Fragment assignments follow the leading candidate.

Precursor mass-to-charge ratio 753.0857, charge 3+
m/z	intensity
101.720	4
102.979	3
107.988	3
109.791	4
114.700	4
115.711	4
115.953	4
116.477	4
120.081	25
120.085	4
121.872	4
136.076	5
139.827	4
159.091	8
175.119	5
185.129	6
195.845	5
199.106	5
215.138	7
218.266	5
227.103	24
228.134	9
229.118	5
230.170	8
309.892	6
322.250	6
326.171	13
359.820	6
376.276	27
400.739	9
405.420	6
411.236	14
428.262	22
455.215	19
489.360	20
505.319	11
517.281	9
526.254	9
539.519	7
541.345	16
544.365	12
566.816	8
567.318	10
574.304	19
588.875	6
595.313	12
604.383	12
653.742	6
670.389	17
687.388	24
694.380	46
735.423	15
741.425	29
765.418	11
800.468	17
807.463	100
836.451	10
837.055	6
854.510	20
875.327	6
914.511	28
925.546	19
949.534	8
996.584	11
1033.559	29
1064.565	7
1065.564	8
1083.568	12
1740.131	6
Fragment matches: {"y1 +R": 175.119, "y4 +PGV": 428.262, "y5 +I": 541.345, "y6 +E": 670.389, "y7 +A": 741.425, "y8 +L": 854.510, "y9 +A": 925.546, "y10 +A": 996.584, "b3 +(tmt)-FSM": 595.313, "b4 +V": 694.380, "b5 +L": 807.463, "b7 +PE": 1033.559, "y4-17": 411.236, "a3": 567.318, "internal AL": 185.129, "internal PE-28": 199.106, "internal PE": 227.103, "internal EV": 229.118, "internal PEV": 326.171, "internal PEVE": 455.215, "internal PEVEA": 526.254, "imm F": 120.081, "cleaved tag": 230.170}
Rank 1: (tmt)-FSMVLPEVEAALAEIPGVR
Match probability: 99%
Modified residues: a TMT 6/10/11-plex tag on the N-terminus
Elemental formula: C100[13C]4H170N23[15N]O29S
Bond coverage: 12 of 18
Taxon: Felis catus
Measured neutral mass: 2256.235 Da
Residues the ladder does not order: F1-M3, P6-E7, V8-E9, P16-V18

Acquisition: This sample is of Felis catus origin. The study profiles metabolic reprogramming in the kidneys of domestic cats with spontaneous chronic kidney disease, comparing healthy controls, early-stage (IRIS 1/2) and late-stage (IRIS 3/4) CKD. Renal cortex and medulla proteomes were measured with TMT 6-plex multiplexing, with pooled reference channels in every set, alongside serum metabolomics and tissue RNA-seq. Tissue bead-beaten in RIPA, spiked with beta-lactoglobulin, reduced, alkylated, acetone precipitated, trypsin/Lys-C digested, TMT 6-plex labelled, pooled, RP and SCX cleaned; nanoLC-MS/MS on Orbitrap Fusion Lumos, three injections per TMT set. Sample conditions: material: kidney medulla. The protease here was trypsin. Mass spectrometer used: Orbitrap Fusion Lumos.